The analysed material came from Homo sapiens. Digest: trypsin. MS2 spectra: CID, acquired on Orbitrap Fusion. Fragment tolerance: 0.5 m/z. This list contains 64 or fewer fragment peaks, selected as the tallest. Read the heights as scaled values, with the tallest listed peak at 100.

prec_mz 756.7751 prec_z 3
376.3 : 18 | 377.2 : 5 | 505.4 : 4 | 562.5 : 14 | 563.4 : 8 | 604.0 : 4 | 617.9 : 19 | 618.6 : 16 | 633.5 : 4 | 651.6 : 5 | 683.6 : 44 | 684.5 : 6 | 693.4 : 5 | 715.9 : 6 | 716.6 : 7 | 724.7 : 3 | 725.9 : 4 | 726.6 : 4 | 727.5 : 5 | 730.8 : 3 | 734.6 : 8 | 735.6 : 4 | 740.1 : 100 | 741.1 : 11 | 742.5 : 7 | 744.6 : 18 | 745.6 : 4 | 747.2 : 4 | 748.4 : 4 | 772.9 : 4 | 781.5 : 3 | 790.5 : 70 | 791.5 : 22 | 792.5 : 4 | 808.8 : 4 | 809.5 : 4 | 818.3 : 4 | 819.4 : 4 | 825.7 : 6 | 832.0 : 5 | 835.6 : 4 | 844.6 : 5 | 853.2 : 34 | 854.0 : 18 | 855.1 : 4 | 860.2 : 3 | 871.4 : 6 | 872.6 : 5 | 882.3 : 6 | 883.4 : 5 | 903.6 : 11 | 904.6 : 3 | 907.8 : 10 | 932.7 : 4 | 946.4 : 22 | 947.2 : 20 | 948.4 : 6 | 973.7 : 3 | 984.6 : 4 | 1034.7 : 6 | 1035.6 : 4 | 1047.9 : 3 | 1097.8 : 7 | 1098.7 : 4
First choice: [TMT6plex]-LVGLDGTVIHMLPPPPVQR (confidence 0.99)
Elemental formula: C101[13C]4H175N26[15N]O26S; Matched intensity: 45%; Backbone bonds with an ion: 7 of 18; Protein: Inactive tyrosine-protein kinase PEAK1 (PEAK1, Q9H792); Location: 952-970; Taxon: Homo sapiens; Precursor neutral mass: 2267.303 Da; Residues the ladder does not order: L1-D5, G6-V8, P14-R19
Fragment annotation: 617.9 b10²⁺ | 683.6 b11²⁺ | 693.4 y6 | 727.5 b5 | 740.1 b12²⁺ | 790.5 y7 | 791.5 y7 13C | 903.6 y8 | 904.6 y8 13C | 984.6 b8 | 1034.7 y9 | 1035.6 y9 13C | 1097.8 b9 | 1098.7 b9 13C